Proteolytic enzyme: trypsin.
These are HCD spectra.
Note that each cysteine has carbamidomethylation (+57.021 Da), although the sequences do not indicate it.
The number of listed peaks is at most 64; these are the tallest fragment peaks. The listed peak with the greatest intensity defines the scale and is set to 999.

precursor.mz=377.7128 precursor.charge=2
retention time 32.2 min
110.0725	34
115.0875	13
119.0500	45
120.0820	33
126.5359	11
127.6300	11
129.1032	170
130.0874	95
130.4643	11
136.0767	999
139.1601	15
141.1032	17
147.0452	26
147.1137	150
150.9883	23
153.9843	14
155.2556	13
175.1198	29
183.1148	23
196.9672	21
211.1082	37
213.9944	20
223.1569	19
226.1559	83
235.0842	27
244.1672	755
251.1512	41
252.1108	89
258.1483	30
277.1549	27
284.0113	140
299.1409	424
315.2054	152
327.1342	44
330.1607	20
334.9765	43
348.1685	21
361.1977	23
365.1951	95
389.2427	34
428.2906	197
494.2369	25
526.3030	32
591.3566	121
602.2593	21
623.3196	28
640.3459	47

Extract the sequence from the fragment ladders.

For precursor m/z 377.7128 and charge 2+: neutral mass 753.411 Da.

y ions read from the C-terminal end; the starting point is water plus a proton (19.018):
y1 147.1137: +128.0959 = K
y2 244.1672: +97.0535 = P
y3 315.2054: +71.0382 = A
y4 428.2906: +113.0852 = L/I
y5 591.3566: +163.0660 = Y
Whole peptide (MH+) minus the last y ion: 163.06 = Y

Spectrum assigned to YYLAPK (calc. 753.406 Da). Note that the steps do not separate L from I.

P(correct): 99%
Fragment ions:
- y(1), 147.1137
- y(2), 244.1672
- y(3), 315.2054
- y(4), 428.2906
- y(5), 591.3566
- b(2), 327.1342
- y(1)-H2O, 129.1032
- y(1)-NH3, 130.0874
- y(2)-H2O, 226.1559
- a(2), 299.1409
- internal-YL, 277.1549
- Imm-Y, 136.0767